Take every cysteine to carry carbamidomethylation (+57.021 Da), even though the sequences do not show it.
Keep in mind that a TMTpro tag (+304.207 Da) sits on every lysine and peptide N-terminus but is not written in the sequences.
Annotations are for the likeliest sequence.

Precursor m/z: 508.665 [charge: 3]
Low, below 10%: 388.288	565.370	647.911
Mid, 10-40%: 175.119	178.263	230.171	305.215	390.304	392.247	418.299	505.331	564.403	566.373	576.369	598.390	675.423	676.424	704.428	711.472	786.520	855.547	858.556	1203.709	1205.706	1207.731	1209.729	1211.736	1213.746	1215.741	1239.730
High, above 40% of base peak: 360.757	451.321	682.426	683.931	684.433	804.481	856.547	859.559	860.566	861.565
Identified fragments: 175.12 (y1 +R), 360.76 (y3++ +LK), 392.25 (b1 +S), 505.33 (b2 +L), 576.37 (b3 +A), 804.48 (b5 +LD), 305.22 (cleaved tag)
Best match: SLALDLKR
Est. probability: 99%
Mods: only the fixed ones
Theoretical neutral mass: 1522.9692 Da
Intensity explained: 17%
Bonds covered: 5 of 7
From protein: Alpha-methylacyl-CoA racemase (Amacr, O09174)
Taxon: Mus musculus
Measured neutral mass: 1522.973 Da

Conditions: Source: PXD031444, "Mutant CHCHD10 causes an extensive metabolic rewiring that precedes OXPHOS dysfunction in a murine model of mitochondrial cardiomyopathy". organism=Mus musculus. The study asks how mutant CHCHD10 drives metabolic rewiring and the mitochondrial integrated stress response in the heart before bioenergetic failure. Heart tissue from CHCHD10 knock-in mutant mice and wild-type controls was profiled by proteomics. Recorded for this sample: material: heart. The digesting enzyme was trypsin. Acquisition: HCD on Orbitrap Fusion Lumos.